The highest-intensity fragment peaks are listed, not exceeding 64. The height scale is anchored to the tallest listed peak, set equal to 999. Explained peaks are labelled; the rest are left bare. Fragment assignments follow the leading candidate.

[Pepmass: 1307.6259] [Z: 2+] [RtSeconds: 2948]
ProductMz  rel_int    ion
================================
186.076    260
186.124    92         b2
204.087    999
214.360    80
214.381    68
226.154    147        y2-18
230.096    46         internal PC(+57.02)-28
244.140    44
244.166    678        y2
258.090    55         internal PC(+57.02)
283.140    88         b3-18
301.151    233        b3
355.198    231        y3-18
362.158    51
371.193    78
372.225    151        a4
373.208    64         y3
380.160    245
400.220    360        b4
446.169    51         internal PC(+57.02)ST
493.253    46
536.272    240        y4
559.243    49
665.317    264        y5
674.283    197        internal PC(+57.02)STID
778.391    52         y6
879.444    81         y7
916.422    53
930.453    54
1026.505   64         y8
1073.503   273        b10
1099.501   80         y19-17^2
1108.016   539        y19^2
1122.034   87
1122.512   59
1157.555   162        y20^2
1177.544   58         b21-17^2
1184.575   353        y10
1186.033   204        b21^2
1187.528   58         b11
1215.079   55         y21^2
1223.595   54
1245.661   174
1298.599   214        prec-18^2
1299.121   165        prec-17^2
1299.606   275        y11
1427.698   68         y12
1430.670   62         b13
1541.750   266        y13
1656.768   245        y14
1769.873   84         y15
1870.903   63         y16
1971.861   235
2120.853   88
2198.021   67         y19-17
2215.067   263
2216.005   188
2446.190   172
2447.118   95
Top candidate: GKDVPC(+57.02)STIDNKDGTFTIEYEPK
Probability: 99%
Molecular formula: C113H176N28O41S; Monoisotopic mass: 2613.2268 Da; Mass error: +4.0 ppm; Explained intensity: 65%; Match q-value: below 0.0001; Taxon: Dreissena polymorpha

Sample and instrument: The sample under study is from Dreissena polymorpha. The proteins underwent trypsin digestion. Instrument | Q Exactive.